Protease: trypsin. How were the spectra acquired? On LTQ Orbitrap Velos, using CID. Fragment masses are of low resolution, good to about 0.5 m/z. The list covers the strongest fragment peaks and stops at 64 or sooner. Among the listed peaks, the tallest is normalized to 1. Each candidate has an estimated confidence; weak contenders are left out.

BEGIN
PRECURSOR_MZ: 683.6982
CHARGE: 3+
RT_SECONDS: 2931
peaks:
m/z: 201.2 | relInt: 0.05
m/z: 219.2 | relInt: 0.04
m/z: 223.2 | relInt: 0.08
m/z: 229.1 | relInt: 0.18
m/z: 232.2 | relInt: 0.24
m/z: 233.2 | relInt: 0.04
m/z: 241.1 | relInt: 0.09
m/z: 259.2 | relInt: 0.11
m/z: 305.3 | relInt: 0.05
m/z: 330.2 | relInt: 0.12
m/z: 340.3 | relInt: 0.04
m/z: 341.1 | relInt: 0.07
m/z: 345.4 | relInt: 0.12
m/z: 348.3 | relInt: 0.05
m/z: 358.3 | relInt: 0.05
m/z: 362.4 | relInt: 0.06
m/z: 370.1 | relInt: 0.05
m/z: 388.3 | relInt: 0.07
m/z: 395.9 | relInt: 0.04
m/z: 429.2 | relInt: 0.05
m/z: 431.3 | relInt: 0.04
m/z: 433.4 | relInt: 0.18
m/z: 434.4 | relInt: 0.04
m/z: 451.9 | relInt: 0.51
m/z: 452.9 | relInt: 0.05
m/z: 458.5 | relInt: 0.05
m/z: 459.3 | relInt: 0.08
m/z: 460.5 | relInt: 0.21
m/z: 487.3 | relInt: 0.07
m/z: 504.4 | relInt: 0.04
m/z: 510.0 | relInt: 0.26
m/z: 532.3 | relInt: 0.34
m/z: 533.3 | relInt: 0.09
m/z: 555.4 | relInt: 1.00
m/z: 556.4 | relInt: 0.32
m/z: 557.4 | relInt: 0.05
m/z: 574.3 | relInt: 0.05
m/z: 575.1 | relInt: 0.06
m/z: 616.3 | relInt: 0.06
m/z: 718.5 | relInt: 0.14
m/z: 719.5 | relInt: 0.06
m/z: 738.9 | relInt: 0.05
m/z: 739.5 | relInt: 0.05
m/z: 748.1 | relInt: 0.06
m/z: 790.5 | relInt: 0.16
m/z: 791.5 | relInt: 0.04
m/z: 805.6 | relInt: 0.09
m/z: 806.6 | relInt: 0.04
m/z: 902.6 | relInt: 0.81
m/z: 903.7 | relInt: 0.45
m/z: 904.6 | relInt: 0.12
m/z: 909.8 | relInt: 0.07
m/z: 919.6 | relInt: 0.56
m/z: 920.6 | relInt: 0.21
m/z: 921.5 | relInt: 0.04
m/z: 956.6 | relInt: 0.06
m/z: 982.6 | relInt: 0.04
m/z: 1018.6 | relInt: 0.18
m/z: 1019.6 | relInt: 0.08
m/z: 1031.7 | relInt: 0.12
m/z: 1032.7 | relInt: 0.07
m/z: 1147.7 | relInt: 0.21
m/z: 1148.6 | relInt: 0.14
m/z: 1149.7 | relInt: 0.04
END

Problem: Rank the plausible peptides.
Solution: [+304.2054]-GAVEEEVEPSYPILGR
Confidence: high, 99%
Close rivals: none

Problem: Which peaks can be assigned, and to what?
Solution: 232.2 [y2] | 345.4 [y3] | 362.4 [b1] | 433.4 [b2] | 434.4 [b2 13C] | 451.9 [y8++] | 458.5 [y4] | 460.5 [b6++] | 504.4 [a3] | 510.0 [b7++] | 532.3 [b3] | 533.3 [b3 13C] | 555.4 [y5] | 556.4 [y5 13C] | 574.3 [b8++] | 718.5 [y6] | 719.5 [y6 13C] | 738.9 [b11-H2O++] | 748.1 [b11++] | 790.5 [b5] | 791.5 [b5 13C] | 805.6 [y7] | 806.6 [y7 13C] | 902.6 [y8] | 903.7 [y8 13C] | 909.8 [b14++] | 919.6 [b6] | 920.6 [b6 13C] | 1018.6 [b7] | 1019.6 [b7 13C] | 1031.7 [y9] | 1032.7 [y9 13C] | 1147.7 [b8] | 1148.6 [b8 13C]

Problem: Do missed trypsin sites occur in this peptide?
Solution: Count: 0.